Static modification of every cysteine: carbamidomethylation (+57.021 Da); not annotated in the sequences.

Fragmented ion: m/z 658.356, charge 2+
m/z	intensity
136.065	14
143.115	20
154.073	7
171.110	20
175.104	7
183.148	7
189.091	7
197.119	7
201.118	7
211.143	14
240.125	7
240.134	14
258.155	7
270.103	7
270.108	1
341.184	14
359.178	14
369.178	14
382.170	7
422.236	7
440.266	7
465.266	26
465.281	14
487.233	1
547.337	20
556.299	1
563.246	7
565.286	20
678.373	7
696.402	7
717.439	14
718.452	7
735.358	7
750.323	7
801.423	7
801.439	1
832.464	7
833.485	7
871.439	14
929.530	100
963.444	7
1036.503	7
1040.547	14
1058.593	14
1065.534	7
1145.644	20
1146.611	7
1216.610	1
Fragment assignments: 547.34 (y5) | 717.44 (y7) | 832.46 (y8) | 929.53 (y9) | 465.27 (y9²⁺) | 1058.59 (y10) | 1216.61 (y12) | 171.11 (b2) | 1040.55 (y10-H2O) | 240.13 (b3-H2O) | 369.18 (b4-H2O) | 143.12 (a2) | 201.12 (int LS) | 270.10 (int PDG) | 718.45 (y7 isotope)
Interpretation: VASEPDGLSILSK - 0.99
Mods: none
Elemental formula: C57H98N14O21
Monoisotopic mass: 1314.7031 Da
Species: Vitis vinifera
Measured neutral mass: 1314.697 Da
Order not shown by the fragments: G7-L8, S9-K13

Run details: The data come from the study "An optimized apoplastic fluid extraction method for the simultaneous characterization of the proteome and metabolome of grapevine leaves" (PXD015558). organism=Vitis vinifera. The study optimises a vacuum-infiltration-centrifugation method to extract apoplastic fluid from grapevine leaves for simultaneous proteome and metabolome profiling. Two cultivars, Trincadeira and Regent, were sampled from clonal plants. Proteins were fractionated by 1D gel and digested in-gel. Sample conditions: material: leaf apoplastic fluid; extract: apoplastic proteins, methanol/ammonium acetate precipitated, in-gel trypsin digest. The digest was prepared with trypsin. Which instrument? TripleTOF 6600.